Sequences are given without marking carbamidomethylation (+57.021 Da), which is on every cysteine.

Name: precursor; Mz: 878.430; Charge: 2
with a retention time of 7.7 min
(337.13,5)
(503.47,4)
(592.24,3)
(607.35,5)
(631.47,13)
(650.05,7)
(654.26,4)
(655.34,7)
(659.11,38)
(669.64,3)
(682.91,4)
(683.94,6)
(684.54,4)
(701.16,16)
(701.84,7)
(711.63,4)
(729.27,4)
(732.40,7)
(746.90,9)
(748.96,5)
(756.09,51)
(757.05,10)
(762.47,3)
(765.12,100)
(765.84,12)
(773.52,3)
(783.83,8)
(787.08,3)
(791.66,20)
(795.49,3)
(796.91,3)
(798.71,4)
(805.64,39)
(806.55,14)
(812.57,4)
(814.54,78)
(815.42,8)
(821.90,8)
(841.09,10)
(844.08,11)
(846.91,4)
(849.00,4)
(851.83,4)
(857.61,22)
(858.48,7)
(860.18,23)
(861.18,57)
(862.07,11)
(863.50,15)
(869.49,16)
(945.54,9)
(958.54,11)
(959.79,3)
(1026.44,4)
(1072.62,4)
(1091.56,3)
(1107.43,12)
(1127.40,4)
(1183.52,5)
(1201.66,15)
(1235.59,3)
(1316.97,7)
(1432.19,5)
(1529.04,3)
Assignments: 765.12 y13++ | 756.09 y13-H2O++ | 805.64 b14++ | 659.11 y11++ | 857.61 y7+ | 869.49 p-H2O++ | 1201.66 y10+ | 631.47 y5+ | 1107.43 b10-H2O+ | 958.54 y8+ | 858.48 y7+ isotope | 1183.52 y10-H2O+ | 503.47 y4+ | 1072.62 y9+ | 1235.59 b11-H2O+
Peptide: NLPDDENTPEKRAEK - firm
PTMs: none; Explained intensity: 43%; Backbone bonds with an ion: 9 of 14; Order taken from the database: N1-L2, P3-D4, P9-E10, R12-E14

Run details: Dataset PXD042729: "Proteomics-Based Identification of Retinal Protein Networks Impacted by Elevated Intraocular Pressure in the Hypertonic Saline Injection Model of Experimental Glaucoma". In terms of species, the sample is from Rattus norvegicus. Digestion was done with trypsin. For these measurements the instrument was LTQ Orbitrap Velos. Fragment m/z values are accurate only to about 0.5.